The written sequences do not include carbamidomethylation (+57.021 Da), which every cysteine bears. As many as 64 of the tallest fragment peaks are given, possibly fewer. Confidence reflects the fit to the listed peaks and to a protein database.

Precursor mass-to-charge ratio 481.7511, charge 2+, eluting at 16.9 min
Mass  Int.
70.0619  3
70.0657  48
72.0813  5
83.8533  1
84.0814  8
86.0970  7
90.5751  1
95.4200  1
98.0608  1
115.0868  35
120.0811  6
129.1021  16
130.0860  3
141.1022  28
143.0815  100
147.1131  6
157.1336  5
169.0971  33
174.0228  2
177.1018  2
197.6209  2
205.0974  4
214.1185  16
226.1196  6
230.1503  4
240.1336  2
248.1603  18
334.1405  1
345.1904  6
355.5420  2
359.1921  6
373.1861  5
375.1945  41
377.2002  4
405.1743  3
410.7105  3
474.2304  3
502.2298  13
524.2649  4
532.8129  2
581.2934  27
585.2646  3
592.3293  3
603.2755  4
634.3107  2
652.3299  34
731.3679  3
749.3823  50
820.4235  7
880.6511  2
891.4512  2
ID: AAAPAGFETK
Probability correct: 99%
Molecular formula: C43H67N11O14; Monoisotopic mass: 961.4869 Da; Error: +0.8 ppm; Explained intensity: 91%; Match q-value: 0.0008; Source protein: Pyruvate:ferredoxin oxidoreductase (nifJ, E6MEU9); Species: Pseudoramibacter alactolyticus; Neutral mass: 961.488 Da
Annotation:
| m/z | ion |
|---|---|
| 147.1131 | y1+ |
| 248.1603 | y2+ |
| 377.2002 | y3+ |
| 581.2934 | y5+ |
| 652.3299 | y6+ |
| 749.3823 | y7+ |
| 375.1945 | y7++ |
| 820.4235 | y8+ |
| 410.7105 | y8++ |
| 891.4512 | y9+ |
| 143.0815 | b2+ |
| 214.1185 | b3+ |
| 129.1021 | y1-H2O+ |
| 130.0860 | y1-NH3+ |
| 230.1503 | y2-H2O+ |
| 359.1921 | y3-H2O+ |
| 731.3679 | y7-H2O+ |
| 115.0868 | a2+ |
| 141.1022 | int AP-CO |
| 169.0971 | int AP |
| 177.1018 | int GF-CO |
| 205.0974 | int GF |
| 226.1196 | int PAG |
| 240.1336 | int AAP |
| 334.1405 | int GFE |
| 373.1861 | int PAGF |
| 405.1743 | int AGFE |
| 502.2298 | int PAGFE |
| 603.2755 | int PAGFET |
| 70.0657 | imm P |
| 84.0814 | imm K-NH3 |
| 120.0811 | imm F |

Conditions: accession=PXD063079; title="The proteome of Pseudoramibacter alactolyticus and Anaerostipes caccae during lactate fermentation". Species in the dataset: Anaerostipes caccae and Pseudoramibacter alactolyticus. The sample: material: cells; time: mid-exponential phase. Protease for the digest: trypsin. Instrument: Q Exactive (fragmentation by HCD).